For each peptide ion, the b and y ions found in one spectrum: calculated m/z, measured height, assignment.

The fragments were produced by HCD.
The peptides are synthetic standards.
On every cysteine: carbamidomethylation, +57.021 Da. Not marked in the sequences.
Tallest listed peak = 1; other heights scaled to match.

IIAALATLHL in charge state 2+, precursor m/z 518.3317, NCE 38
227.175|0.420 (b2); 269.161|1.000 (y2); 298.213|0.170 (b3); 369.250|0.070 (b4); 382.245|0.180 (y3); 483.293|0.140 (y4); 554.330|0.180 (y5); 667.414|0.100 (y6); 738.451|0.100 (y7); 809.488|0.310 (y8)
922.572|0.030 (y9)

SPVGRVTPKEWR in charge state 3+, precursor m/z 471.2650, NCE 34
175.119|0.110 (y1); 185.092|0.160 (b2); 249.145|0.020 (b5^2); 284.160|0.020 (b3); 298.679|0.020 (b6^2); 349.203|0.030 (b7^2); 358.198|0.180 (y5^2); 361.198|0.360 (y2); 408.722|0.020 (y6^2); 490.241|0.180 (y3)
497.283|0.030 (b5); 526.298|0.020 (b10^2); 536.307|0.010 (y8^2); 564.817|0.560 (y9^2); 596.352|0.030 (b6); 614.352|1.000 (y10^2); 618.336|0.100 (y4); 619.338|0.060 (b11^2); 662.878|0.250 (y11^2); 697.399|0.060 (b7)
715.389|0.190 (y5); 816.436|0.020 (y6); 915.505|0.020 (y7)

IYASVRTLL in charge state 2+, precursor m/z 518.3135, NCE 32
132.102|0.020 (y1); 277.155|0.140 (b2); 348.192|0.020 (b3); 502.335|0.030 (y4); 601.403|0.050 (y5); 688.435|0.240 (y6); 759.472|1.000 (y7); 791.441|0.030 (b7); 904.525|0.020 (b8); 922.536|0.350 (y8)

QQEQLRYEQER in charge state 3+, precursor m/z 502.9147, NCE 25
175.119|0.040 (y1); 257.124|0.040 (b2); 304.162|0.030 (y2); 362.667|0.020 (y5^2); 386.167|0.050 (b3); 432.220|0.130 (y3); 440.717|0.590 (y6^2); 561.289|0.580 (y8^2); 625.810|1.000 (y9^2); 689.839|0.120 (y10^2)
724.326|0.110 (y5)

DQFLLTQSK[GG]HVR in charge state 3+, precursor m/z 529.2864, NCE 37
175.119|0.340 (y1); 244.093|0.950 (b2); 274.187|0.190 (y2); 370.712|0.070 (y5^2); 391.161|0.160 (b3); 411.246|0.310 (y3); 434.741|0.050 (y6^2); 485.265|0.460 (y7^2); 504.245|0.020 (b4); 541.807|0.270 (y8^2)
598.349|0.160 (y9^2); 653.384|0.230 (y4); 671.883|0.060 (y10^2); 740.416|0.790 (y5); 868.475|0.540 (y6); 969.522|1.000 (y7); 1082.607|0.400 (y8); 1195.691|0.030 (y9)

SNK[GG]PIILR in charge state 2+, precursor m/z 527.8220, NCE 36
175.119|0.120 (y1); 202.082|0.040 (b2); 271.140|0.020 (b4^2); 288.203|0.050 (y2); 306.216|0.030 (y5^2); 401.287|0.070 (y3); 427.285|0.070 (y6^2); 444.220|0.120 (b3); 514.371|0.050 (y4); 611.424|1.000 (y5)
853.562|0.100 (y6)

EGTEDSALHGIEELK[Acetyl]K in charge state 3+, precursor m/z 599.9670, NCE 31
147.113|0.150 (y1); 187.071|0.060 (b2); 288.119|0.010 (b3); 317.218|0.210 (y2); 430.302|0.120 (y3); 498.280|0.500 (y8^2); 554.822|0.140 (y9^2); 559.345|0.100 (y4); 590.340|0.210 (y10^2); 633.856|0.580 (y11^2)
688.388|0.200 (y5); 691.370|1.000 (y12^2); 755.891|0.390 (y13^2); 801.472|0.100 (y6); 806.415|0.150 (y14^2); 834.926|0.110 (y15^2); 858.493|0.570 (y7); 995.552|0.270 (y8); 1108.636|0.060 (y9)

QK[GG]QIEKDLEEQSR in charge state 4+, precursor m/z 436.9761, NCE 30
175.119|0.290 (y1); 186.106|0.030 (b2^2); 195.608|0.030 (y3^2); 250.135|0.020 (b3^2); 262.151|0.980 (y2); 371.204|0.170 (b2); 390.210|1.000 (y3); 492.759|0.100 (b7^2); 499.262|0.110 (b3); 502.754|0.130 (y8^2)
519.252|0.800 (y4); 567.275|0.100 (y9^2); 613.822|0.040 (b9^2); 623.817|0.070 (y10^2); 648.295|0.230 (y5); 678.344|0.040 (b10^2); 687.847|0.060 (y11^2); 741.389|0.050 (b5); 761.379|0.140 (y6); 876.406|0.160 (y7)
984.511|0.030 (b7); 1004.501|0.040 (y8)

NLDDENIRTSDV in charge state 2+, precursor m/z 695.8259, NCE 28
118.086|0.020 (y1); 228.134|0.330 (b2); 233.113|0.070 (y2); 320.145|0.020 (y3); 343.161|0.060 (b3); 421.193|0.030 (y4); 458.188|0.030 (b4); 577.294|0.260 (y5); 587.231|0.040 (b5); 637.286|0.020 (b11^2)
638.804|0.020 (y11^2); 690.378|0.100 (y6); 701.274|0.020 (b6); 804.421|0.170 (y7); 814.358|0.030 (b7); 933.464|0.140 (y8); 970.459|0.050 (b8); 1048.491|0.310 (y9); 1071.506|0.030 (b9); 1158.539|0.030 (b10)
1163.517|1.000 (y10); 1273.566|0.020 (b11); 1276.602|0.010 (y11)

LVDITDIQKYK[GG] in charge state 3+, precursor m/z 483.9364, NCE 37
213.160|0.580 (b2); 261.156|0.600 (y1); 328.187|0.680 (b3); 397.232|0.060 (y5^2); 424.219|1.000 (y2); 552.314|0.990 (y3); 657.345|0.080 (b6); 680.373|0.430 (y4); 793.457|0.360 (y5); 908.484|0.360 (y6)
1009.531|0.460 (y7)

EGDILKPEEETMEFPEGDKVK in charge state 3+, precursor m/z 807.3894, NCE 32
147.113|0.070 (y1); 187.071|0.020 (b2); 246.181|0.030 (y2); 302.098|0.150 (b3); 374.276|0.100 (y3); 386.714|0.360 (y7^2); 415.182|0.110 (b4); 460.248|0.130 (y8^2); 506.253|0.020 (b9^2); 524.769|0.010 (y9^2)
528.266|0.140 (b5); 546.325|0.150 (y5); 570.775|0.030 (b10^2); 590.289|0.020 (y10^2); 621.298|0.060 (b11^2); 640.813|0.020 (y11^2); 656.361|0.030 (b6); 675.367|0.100 (y6); 751.340|0.020 (b13^2); 772.420|1.000 (y7)
882.457|0.020 (b8); 882.903|0.100 (y15^2); 919.488|0.310 (y8); 946.951|0.040 (y16^2); 1003.493|0.020 (y17^2); 1011.499|0.050 (b9); 1048.531|0.200 (y9); 1140.542|0.100 (b10); 1179.571|0.090 (y10); 1241.590|0.110 (b11)
1280.619|0.040 (y11); 1372.630|0.030 (b12); 1501.673|0.060 (b13); 1764.800|0.010 (y15)

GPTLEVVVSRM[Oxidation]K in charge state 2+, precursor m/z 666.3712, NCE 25
147.113|0.260 (y1); 155.081|0.130 (b2); 256.129|0.340 (b3); 294.148|0.170 (y2); 369.213|0.220 (b4); 450.249|0.080 (y3); 482.268|0.050 (y8^2); 498.256|0.350 (b5); 519.801|0.050 (b10^2); 537.281|0.530 (y4)
538.810|0.380 (y9^2); 589.334|0.100 (y10^2); 593.318|0.120 (b11^2); 597.324|0.450 (b6); 636.350|0.740 (y5); 637.860|0.100 (y11^2); 696.393|0.370 (b7); 735.418|0.990 (y6); 795.461|0.170 (b8); 834.487|1.000 (y7)
882.493|0.070 (b9); 963.529|0.820 (y8); 1038.594|0.180 (b10); 1076.613|0.150 (y9); 1177.661|0.130 (y10)

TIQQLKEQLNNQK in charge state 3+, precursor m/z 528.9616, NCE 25
215.139|0.160 (b2); 343.198|0.020 (b3); 501.272|0.070 (y8^2); 503.257|0.050 (y4); 557.814|0.090 (y9^2); 616.341|0.030 (y5); 621.844|0.160 (y10^2); 685.873|1.000 (y11^2); 742.415|0.050 (y12^2); 744.400|0.020 (y6)
873.442|0.040 (y7)

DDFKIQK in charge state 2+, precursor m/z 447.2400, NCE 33
147.113|1.000 (y1); 231.061|0.510 (b2); 258.679|0.042 (y4^2); 275.171|0.458 (y2); 332.213|0.781 (y5^2); 378.130|0.135 (b3); 388.255|0.823 (y3); 389.727|0.271 (y6^2); 506.225|0.135 (b4); 516.350|0.760 (y4)
619.309|0.375 (b5); 663.419|0.615 (y5); 747.367|0.083 (b6); 778.446|0.083 (y6)